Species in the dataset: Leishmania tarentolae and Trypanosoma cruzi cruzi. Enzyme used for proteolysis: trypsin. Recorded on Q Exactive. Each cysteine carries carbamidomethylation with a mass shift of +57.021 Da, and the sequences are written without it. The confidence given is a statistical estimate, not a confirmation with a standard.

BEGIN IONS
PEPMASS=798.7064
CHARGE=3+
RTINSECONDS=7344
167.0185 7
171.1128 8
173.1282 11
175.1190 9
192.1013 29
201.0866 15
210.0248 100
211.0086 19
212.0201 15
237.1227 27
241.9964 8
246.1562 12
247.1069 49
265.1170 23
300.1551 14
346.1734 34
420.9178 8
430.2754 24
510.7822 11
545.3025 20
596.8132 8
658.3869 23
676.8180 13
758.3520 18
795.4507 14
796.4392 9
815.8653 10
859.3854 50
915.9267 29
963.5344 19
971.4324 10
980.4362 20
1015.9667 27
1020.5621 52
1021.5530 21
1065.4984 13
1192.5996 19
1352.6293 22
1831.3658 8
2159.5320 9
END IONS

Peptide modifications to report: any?
No modifications to list.

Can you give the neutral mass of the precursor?
2393.097 Da. Working: subtract the proton mass 1.00728 from the m/z, then multiply by 3.

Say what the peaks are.
  175.1190 y1 +R
  246.1562 y2 +A
  430.2754 y4 +AL
  545.3025 y5 +D
  658.3869 y6 +L
  795.4507 y7 +H
  963.5344 y9 +PA
  1020.5621 y10 +G
  510.7822 y10(2+)
  1192.5996 y12 +GD
  596.8132 y12(2+)
  1352.6293 y13 +C
  676.8180 y13(2+)
  758.3520 y14(2+) +Y
  815.8653 y15(2+) +D
  859.3854 y16(2+) +S
  915.9267 y17(2+) +L
  980.4362 y18(2+) +E
  1015.9667 y19(2+) +A
  1065.4984 y20(2+) +V
  265.1170 b2 +YT
  971.4324 y18-H2O(2+)
  247.1069 b2-H2O
  346.1734 b3-H2O
  237.1227 a2
  171.1128 int VA
  201.0866 int AE
  300.1551 int VAE

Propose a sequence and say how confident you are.
YTVAELSDYCGDGPAHLDALAR
Estimated probability: 99%